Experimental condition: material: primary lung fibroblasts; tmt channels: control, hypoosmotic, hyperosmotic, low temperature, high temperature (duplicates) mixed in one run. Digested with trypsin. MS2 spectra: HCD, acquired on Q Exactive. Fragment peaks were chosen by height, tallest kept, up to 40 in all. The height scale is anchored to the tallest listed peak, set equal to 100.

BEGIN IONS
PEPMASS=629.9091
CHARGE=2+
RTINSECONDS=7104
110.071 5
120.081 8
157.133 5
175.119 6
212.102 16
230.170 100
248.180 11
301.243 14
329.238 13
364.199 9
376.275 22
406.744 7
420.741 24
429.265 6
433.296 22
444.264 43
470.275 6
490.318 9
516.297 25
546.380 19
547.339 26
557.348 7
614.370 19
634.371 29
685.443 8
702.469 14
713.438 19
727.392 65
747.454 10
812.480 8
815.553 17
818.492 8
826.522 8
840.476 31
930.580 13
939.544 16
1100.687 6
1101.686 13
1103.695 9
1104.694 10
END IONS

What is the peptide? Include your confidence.
1) (+229.16)-VDLGVLGK(+229.16) (confident)

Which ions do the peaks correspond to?
* 230.17 = cleaved tag
* 301.24 = a1
* 329.24 = b1
* 376.28 = y1
* 433.30 = y2
* 444.26 = b2
* 546.38 = y3
* 557.35 = b3
* 614.37 = b4
* 685.44 = y5-NH3
* 702.47 = y5
* 713.44 = b5
* 815.55 = y6
* 826.52 = b6
* 930.58 = y7